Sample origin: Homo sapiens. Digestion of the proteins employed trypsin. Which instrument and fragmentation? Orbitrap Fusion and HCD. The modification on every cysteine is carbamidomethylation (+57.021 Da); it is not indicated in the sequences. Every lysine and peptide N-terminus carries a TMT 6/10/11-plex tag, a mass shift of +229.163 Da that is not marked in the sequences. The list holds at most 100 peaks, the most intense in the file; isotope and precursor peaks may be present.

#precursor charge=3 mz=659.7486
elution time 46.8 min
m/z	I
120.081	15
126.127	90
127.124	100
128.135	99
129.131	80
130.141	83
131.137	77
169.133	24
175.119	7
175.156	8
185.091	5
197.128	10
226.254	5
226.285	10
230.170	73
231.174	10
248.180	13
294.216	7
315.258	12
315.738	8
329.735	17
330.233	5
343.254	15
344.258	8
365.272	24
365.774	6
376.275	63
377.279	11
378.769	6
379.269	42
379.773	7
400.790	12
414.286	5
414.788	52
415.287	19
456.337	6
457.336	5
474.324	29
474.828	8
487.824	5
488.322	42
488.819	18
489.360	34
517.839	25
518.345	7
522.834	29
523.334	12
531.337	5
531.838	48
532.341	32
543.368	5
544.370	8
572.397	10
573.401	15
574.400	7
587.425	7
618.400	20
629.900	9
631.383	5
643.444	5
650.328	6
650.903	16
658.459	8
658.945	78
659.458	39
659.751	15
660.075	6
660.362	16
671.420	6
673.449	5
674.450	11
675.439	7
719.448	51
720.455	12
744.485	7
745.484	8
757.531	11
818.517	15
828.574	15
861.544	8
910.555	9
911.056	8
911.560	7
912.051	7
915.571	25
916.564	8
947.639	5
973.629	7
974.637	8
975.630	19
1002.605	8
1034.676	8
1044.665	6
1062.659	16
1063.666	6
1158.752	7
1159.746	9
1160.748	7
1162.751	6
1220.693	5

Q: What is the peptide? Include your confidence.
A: KAVAFSPVTELK
Certainty: firm

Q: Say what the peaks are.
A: 376.28 -> y1; 489.36 -> y2; 618.40 -> y3; 719.45 -> y4; 818.52 -> y5; 915.57 -> y6; 1002.61 -> y7; 1220.69 -> y9; 587.43 -> b1; 294.22 -> b1++; 329.74 -> b2++; 757.53 -> b3; 379.27 -> b3++; 828.57 -> b4; 414.79 -> b4++; 975.63 -> b5; 488.32 -> b5++; 1062.66 -> b6; 531.84 -> b6++; 629.90 -> b8++; 1044.67 -> b6-H2O; 522.83 -> b6-H2O++; 671.42 -> b9-H2O++; 947.64 -> a5; 1034.68 -> a6; 659.75 -> parent+++; 169.13 -> int(PV-CO); 185.09 -> int(SP); 197.13 -> int(PV); 120.08 -> imm. F; 230.17 -> cleaved tag; 126.13 -> reporter ion; 127.12 -> reporter ion; 128.14 -> reporter ion; 129.13 -> reporter ion; 130.14 -> reporter ion; 131.14 -> reporter ion; 231.17 -> cleaved tag iso1; 330.23 -> b2++ iso1; 377.28 -> y1 iso1; 379.77 -> b3++ iso1; 415.29 -> b4++ iso1; 488.82 -> b5++ iso1; 523.33 -> b6-H2O++ iso1; 532.34 -> b6++ iso1; 720.46 -> y4 iso1; 1063.67 -> b6 iso1

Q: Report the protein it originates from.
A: ATP-dependent 6-phosphofructokinase, liver type (PFKL, P17858), residues 715 to 726.

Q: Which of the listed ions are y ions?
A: y1, y2, y3, y4, y5, y6, y7 and y9.